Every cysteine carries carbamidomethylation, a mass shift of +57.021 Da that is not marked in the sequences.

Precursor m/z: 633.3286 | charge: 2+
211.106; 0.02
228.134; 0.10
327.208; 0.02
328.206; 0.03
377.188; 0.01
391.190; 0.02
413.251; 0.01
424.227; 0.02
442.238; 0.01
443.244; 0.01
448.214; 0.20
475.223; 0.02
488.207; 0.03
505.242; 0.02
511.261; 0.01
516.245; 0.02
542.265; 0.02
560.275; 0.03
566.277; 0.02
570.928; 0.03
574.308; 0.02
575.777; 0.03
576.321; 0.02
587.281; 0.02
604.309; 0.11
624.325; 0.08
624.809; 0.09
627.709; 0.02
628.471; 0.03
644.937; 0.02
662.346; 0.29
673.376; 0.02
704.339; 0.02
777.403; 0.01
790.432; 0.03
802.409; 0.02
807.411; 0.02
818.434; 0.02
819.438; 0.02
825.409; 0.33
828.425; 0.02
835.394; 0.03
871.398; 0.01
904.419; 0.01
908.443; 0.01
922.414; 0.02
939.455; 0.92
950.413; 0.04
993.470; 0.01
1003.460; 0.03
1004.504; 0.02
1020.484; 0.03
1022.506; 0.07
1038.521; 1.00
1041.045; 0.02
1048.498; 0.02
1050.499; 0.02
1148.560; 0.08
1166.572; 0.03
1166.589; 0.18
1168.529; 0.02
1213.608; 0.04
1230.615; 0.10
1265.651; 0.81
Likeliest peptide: VQVNYK(+86.04)GESR
Assignment confidence: strong
Calculated mass: 1264.6412 Da; Matched intensity: 77%; Bonds covered: 8 of 9; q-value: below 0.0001; Precursor neutral mass: 1264.643 Da
Matched peaks: b2-NH3 211.106; b2 228.134; y3 391.190; y4 448.214; internal QVNY 505.242; b5-NH3 587.281; b5 604.309; prec-H2O++ 624.325; prec-NH3++ 624.809; y5 662.346; b6 818.434; y6 825.409; y7 939.455; b8 1004.504; y8 1038.521; y9-H2O 1148.560; y9 1166.572; prec 1265.651

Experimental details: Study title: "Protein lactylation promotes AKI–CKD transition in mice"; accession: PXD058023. The biological material was derived from Mus musculus. Sample conditions: material: kidney. Peptides were generated by digestion with trypsin. Spectrometer: timsTOF Pro. Fragments with a clear isotope pattern were recalculated as singly charged ions.